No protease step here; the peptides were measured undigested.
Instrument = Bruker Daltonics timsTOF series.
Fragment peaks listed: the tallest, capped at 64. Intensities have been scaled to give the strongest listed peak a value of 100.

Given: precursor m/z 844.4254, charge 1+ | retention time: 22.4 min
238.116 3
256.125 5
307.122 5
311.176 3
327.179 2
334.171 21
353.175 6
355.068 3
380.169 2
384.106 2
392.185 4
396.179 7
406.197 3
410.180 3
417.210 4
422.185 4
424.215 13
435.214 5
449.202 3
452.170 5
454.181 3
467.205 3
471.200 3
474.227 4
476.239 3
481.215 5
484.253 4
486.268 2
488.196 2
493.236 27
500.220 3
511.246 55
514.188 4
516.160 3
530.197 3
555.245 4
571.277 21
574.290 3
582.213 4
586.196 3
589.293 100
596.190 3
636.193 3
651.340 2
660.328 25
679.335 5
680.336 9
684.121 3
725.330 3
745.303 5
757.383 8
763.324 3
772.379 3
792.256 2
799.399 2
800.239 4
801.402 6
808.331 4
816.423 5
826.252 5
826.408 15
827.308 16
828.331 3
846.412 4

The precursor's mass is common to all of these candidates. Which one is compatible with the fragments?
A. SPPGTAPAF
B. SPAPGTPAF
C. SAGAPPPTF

Choice B, SPAPGTPAF. Count the b and y ions that match: 5 for A, 9 for B and 2 for C.

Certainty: probable
Explained peaks: 334.171 [y3+], 435.214 [y4+], 589.293 [y6+], 660.328 [y7+], 757.383 [y8+], 256.125 [b3+], 353.175 [b4+], 511.246 [b6+], 679.335 [b8+], 417.210 [y4-H2O+], 474.227 [y5-H2O+], 571.277 [y6-H2O+], 392.185 [b5-H2O+], 493.236 [b6-H2O+], 651.340 [a8+], 826.408 [prec-H2O+], 424.215 [internal PAPGT]